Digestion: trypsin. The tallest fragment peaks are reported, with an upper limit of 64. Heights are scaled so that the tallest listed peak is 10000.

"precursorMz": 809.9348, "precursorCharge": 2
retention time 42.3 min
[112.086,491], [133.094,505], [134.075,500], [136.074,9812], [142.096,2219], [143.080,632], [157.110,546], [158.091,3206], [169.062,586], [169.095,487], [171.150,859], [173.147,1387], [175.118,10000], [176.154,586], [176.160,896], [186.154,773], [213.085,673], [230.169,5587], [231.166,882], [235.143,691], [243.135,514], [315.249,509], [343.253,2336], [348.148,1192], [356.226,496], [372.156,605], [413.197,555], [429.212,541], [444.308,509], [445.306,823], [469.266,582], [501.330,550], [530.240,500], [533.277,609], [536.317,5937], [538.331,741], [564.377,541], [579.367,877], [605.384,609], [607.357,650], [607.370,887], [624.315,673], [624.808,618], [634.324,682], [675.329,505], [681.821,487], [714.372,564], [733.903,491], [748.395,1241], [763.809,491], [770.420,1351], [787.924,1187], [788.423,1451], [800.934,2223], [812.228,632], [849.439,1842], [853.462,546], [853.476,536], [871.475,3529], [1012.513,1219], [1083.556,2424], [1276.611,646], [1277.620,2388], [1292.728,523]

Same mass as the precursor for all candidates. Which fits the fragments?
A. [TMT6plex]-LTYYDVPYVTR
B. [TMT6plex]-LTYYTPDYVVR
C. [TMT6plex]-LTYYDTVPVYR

Which one? B, [TMT6plex]-LTYYTPDYVVR. The b and y ions that match come to 8 for A, 12 for B and 8 for C.

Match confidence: secure
Identified fragments:
  175.12 y_1 +R
  536.32 y_4 +YVV
  748.40 y_6 +PD
  849.44 y_7 +T
  1012.51 y_8 +Y
  1276.61 y_10 +TY
  343.25 b_1 +[TMT6plex]-L
  444.31 b_2 +T
  607.37 b_3 +Y
  770.42 b_4 +Y
  871.48 b_5 +T
  1083.56 b_7 +PD
  158.09 y_1-17
  356.23 y_3-17
  634.32 y_5-17
  853.46 b_5-18
  579.37 a_3
  800.93 prec-18^2+
  213.09 PD internal
  112.09 Imm-R-17
  136.07 Imm-Y
  230.17 cleaved tag